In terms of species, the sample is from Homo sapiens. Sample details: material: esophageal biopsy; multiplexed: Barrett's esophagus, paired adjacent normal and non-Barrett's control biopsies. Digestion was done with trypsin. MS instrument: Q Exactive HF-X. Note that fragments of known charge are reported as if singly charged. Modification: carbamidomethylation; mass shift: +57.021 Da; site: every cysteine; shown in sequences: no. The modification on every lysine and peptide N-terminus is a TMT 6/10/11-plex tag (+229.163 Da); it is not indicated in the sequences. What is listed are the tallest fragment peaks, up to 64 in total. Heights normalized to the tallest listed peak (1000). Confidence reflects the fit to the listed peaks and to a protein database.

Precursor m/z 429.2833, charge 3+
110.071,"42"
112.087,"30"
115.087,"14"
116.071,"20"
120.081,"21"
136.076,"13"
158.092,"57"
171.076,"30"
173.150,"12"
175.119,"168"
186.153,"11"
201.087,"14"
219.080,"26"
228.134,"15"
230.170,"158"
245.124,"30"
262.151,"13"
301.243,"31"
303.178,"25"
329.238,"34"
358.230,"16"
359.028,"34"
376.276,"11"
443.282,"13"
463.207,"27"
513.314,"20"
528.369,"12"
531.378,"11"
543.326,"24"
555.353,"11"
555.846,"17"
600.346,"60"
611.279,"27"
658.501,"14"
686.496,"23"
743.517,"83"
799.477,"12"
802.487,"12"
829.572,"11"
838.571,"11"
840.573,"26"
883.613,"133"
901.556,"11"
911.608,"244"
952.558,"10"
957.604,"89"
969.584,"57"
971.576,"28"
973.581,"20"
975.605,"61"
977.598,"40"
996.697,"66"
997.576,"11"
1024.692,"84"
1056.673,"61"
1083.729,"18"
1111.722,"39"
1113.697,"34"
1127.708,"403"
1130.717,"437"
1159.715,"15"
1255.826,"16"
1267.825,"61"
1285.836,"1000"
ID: VKGPALSR (99%)
PTMs: only the fixed ones
Elemental formula: C52[13C]8H106N14[15N]2O14
Calculated mass: 1284.8284 Da
Share of listed intensity explained: 58%
Protein: Gamma-interferon-inducible protein 16 (IFI16, Q16666)
Location: 89-96
Protein's organism: Homo sapiens
Residues whose order the peaks leave open: none
Marked peaks: 1285.836 -> prec | 911.608 -> b5 | 175.119 -> y1 | 230.170 -> tag ion | 883.613 -> a5 | 957.604 -> y7 | 1024.692 -> b6 | 743.517 -> b3 | 996.697 -> a6 | 600.346 -> y6 | 158.092 -> y1-NH3 | 1111.722 -> b7 | 329.238 -> b1 | 301.243 -> a1 | 112.087 -> imm. R-NH3 | 245.124 -> y2-NH3 | 840.573 -> b4 | 543.326 -> y5 | 686.496 -> b2 | 1083.729 -> a7 | 658.501 -> a2 | 262.151 -> y2